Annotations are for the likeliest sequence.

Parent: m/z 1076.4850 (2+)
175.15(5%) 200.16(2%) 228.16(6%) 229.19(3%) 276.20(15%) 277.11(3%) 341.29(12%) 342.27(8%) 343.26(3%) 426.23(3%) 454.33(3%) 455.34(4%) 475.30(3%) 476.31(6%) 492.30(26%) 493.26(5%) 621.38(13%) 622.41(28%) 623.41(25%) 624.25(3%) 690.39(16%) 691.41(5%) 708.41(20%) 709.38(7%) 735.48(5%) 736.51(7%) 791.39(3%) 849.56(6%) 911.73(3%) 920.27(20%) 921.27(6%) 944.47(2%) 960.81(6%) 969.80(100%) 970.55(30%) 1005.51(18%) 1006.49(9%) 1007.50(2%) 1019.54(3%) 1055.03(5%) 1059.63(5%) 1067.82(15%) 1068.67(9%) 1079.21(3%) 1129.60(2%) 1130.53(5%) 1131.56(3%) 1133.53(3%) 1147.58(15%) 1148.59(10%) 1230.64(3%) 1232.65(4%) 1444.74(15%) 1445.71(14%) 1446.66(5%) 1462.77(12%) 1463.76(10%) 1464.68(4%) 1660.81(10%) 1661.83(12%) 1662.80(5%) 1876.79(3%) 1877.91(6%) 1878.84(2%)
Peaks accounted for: 175.15 y(1) +R | 276.20 y(2) +T | 492.30 y(4) +SE | 708.41 y(6) +TD | 1019.54 y(9) +VPD | 1147.58 y(10) +Q | 1462.77 y(13) +LSD | 969.80 y(18)^2 | 690.39 b(7) | 1005.51 b(10) +LSD | 1133.53 b(11) +Q | 1232.65 b(12) +V | 1444.74 b(14) +PD | 1660.81 b(16) +TD | 1876.79 b(18) +SE | 475.30 y(4)-NH3 | 1129.60 y(10)-H2O | 1130.53 y(10)-NH3 | 791.39 y(14)-H2O^2 | 454.33 a(5) | 920.27 y(17)^2 or y(8) | 1067.82 precursor-H2O^2 | 493.26 y(4)+i | 709.38 y(6)+i | 1006.49 b(10)+i | 1131.56 y(10)-NH3+i | 1148.59 y(10)+i | 1463.76 y(13)+i | 1661.83 b(16)+i
Proposed sequence: VDVPAADLSDQVPDTDSETR with a sodium ion in place of a proton (+21.982 Da); the site is not settled (tentative, 40%)
Measured neutral mass: 2150.955 Da

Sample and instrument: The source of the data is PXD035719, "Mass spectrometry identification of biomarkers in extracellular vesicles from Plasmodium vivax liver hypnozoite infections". Plasma EVs isolated by size-exclusion chromatography, digested with PreOmics kit, analysed on EASY-nLC 1200 with Orbitrap Fusion Lumos, DDA, 90 min gradient. Experimental condition: material: plasma extracellular vesicles. The peptides result from digestion with trypsin. Instrument: Orbitrap Fusion Lumos; fragmentation: HCD. MS2 resolution: low (0.5 m/z tolerance).